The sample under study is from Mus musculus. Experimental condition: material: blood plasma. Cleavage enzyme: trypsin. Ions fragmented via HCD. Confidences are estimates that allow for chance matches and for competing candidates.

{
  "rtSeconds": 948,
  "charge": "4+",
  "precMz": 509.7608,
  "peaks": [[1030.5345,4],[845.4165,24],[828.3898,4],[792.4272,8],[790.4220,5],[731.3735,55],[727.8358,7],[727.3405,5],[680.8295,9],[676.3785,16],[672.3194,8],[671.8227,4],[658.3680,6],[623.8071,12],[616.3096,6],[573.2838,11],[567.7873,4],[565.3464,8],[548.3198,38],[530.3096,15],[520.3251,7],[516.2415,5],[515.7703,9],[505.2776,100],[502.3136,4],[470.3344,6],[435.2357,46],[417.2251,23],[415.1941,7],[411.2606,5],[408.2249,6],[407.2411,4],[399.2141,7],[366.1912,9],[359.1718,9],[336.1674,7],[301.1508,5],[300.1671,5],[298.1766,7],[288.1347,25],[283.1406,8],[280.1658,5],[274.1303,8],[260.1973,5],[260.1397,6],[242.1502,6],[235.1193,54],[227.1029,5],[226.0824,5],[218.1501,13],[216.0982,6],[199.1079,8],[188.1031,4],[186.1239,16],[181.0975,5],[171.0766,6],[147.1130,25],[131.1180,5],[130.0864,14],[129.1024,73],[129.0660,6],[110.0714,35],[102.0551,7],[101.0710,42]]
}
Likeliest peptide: HPTVLQNTDGKNPEPW[Trp->Kynurenin]AK, probable, 90%
Modifications: oxidation to kynurenine on W16
Monoisotopic mass: 2035.0123 Da
Intensity explained: 90%
Bonds covered: 14 of 17
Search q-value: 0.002
Protein: Inhibitor of carbonic anhydrase (Inhca, Q9DBD0)
Taxon: Mus musculus
Precursor neutral mass: 2035.014 Da
Assigned peaks:
mz,ion
147.1130,y1
218.1501,y2
408.2249,y3
505.2776,y4
731.3735,y6
366.1912,y6++
845.4165,y7
1030.5345,y9
515.7703,y9++
573.2838,y10++
623.8071,y11++
680.8295,y12++
235.1193,b2
336.1674,b3
435.2357,b4
548.3198,b5
676.3785,b6
790.4220,b7
129.1024,y1-H2O
130.0864,y1-NH3
616.3096,y5-H2O
828.3898,y7-NH3
671.8227,y12-H2O++
672.3194,y12-NH3++
417.2251,b4-H2O
530.3096,b5-H2O
658.3680,b6-H2O
407.2411,a4
520.3251,a5
181.0975,PT-H2O internal
186.1239,GK internal
188.1031,NT-CO internal
199.1079,PT internal
216.0982,NT internal
227.1029,PE internal
242.1502,LQ internal
260.1397,PW[Trp->Kynurenin]-CO internal
280.1658,PTV-H2O internal
288.1347,PW[Trp->Kynurenin] internal
298.1766,PTV internal
300.1671,GKN internal
301.1508,DGK internal
359.1718,PW[Trp->Kynurenin]A internal
411.2606,PTVL internal
415.1941,DGKN internal
101.0710,imm Q
102.0551,imm E
110.0714,imm H